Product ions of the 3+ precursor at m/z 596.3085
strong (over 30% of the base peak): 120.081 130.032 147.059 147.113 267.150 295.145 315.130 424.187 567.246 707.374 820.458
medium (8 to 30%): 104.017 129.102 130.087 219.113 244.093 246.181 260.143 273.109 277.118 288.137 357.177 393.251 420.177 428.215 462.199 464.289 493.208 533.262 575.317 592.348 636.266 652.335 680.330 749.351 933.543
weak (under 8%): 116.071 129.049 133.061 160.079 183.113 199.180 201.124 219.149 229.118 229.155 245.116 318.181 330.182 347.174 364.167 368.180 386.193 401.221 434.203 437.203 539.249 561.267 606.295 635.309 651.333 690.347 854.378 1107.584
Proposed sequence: FFEE[+14.0157]IC[+71.0371]LLDQAFVK [35%]
Precursor neutral mass: 1785.904 Da
Labelled peaks: 120.081 = Imm-F, 129.102 = y1-H2O, 130.087 = y1-NH3, 147.113 = y1, 201.124 = LD-CO internal, 219.113 = AF internal, 229.118 = LD internal, 229.155 = y2-NH3, 244.093 = DQ internal, 246.181 = y2, 260.143 = IC[+71.0371]-CO internal, 267.150 = a2, 273.109 = EE[+14.0157] internal, 277.118 = FE internal, 288.137 = IC[+71.0371] internal, 295.145 = b2, 315.130 = DQA internal, 318.181 = AFV internal, 347.174 = QAF internal, 357.177 = LDQ internal, 368.180 = EE[+14.0157]I-H2O internal, 386.193 = EE[+14.0157]I internal, 393.251 = y3, 401.221 = IC[+71.0371]L internal, 420.177 = FEE[+14.0157] internal, 424.187 = b3, 428.215 = LDQA internal, 462.199 = DQAF internal, 464.289 = y4, 533.262 = FEE[+14.0157]I internal, 539.249 = a4, 567.246 = b4, 575.317 = y5-NH3, 592.348 = y5, 652.335 = a5, 680.330 = b5, 690.347 = y6-NH3, 707.374 = y6, 820.458 = y7, 854.378 = b6, 933.543 = y8, 1107.584 = y9

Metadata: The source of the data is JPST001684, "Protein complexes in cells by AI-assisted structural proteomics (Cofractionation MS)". Sampled organism(s): Bacillus subtilis subsp. subtilis str. 168. Sample details: strain: 168. The enzyme used for digestion was trypsin. Spectra from Q Exactive.